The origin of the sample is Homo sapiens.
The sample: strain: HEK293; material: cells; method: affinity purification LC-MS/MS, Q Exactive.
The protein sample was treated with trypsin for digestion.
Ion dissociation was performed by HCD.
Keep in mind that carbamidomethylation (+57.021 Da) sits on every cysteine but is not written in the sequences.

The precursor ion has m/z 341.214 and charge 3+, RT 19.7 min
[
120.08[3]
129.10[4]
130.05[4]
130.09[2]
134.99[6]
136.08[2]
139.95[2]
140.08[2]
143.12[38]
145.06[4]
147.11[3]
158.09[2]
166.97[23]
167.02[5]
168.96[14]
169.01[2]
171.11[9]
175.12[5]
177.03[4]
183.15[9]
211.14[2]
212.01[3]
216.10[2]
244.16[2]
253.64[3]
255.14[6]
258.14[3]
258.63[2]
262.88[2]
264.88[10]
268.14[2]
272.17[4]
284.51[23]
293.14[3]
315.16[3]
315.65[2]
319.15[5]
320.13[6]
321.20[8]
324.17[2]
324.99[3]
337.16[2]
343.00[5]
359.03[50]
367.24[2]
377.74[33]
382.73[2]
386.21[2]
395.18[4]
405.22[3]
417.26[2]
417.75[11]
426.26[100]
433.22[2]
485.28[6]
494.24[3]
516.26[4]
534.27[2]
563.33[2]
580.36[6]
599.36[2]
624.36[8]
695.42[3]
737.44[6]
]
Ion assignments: 175.12 y1+ | 272.17 y2+ | 386.21 y3+ | 485.28 y4+ | 321.20 y5++ | 377.74 y6++ | 426.26 y7++ | 284.51 y7+++ | 171.11 b2+ | 158.09 y1-NH3+ | 255.14 y2-NH3+ | 624.36 y5-NH3+ | 737.44 y6-NH3+ | 417.75 y7-NH3++ | 143.12 a2+ | 183.15 PI-CO internal | 211.14 PI internal | 367.24 PIR internal | 580.36 PIRVN internal
Peptide: AVPIRVNPR [near certain, 99%]
PTMs: none; Explained intensity: 56%; From protein: DNA replication licensing factor MCM4 (MCM4, P33991); Species: Homo sapiens